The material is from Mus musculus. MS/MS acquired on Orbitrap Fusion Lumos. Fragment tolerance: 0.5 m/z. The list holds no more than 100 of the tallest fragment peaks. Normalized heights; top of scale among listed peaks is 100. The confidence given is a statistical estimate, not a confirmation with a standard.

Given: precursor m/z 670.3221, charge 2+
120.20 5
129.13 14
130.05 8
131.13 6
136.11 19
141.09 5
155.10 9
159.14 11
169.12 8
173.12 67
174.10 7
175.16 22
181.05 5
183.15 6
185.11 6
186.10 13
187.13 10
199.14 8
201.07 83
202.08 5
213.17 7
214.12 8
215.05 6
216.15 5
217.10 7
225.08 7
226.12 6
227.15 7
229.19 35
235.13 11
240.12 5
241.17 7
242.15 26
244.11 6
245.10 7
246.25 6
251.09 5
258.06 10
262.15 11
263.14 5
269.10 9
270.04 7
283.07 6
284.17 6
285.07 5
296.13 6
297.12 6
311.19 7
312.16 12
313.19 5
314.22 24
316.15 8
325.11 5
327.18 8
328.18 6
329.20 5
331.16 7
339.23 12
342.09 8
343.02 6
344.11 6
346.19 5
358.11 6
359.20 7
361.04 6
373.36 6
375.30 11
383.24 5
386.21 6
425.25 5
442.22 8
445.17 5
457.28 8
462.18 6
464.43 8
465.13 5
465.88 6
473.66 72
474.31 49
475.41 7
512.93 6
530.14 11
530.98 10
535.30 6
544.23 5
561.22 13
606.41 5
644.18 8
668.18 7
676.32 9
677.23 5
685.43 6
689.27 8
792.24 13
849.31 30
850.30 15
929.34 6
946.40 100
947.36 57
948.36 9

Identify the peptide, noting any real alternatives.
S(ph)LLPGCQSVISR
Conf.: 99%

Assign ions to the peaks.
ion	m/z
y1+	175.16
b2-H3PO4+	183.15
y2-H2O+	244.11
y2-NH3+	245.10
y2+	262.15
b3-H3PO4+	296.13
y3+	375.30
y4-NH3+	457.28
y9++	473.66
y4+	474.31
y4+ isotope	475.41
b5-H2O+	530.14
y5-NH3+	544.23
y5+	561.22
y6+	689.27
y7+	792.24
y8+ or b8-NH3+	849.31
y9+	946.40
y9+ isotope	947.36

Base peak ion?
mz=946.40; ion=y9+; description=the last 9 residues (PGCQSVISR), charge 1+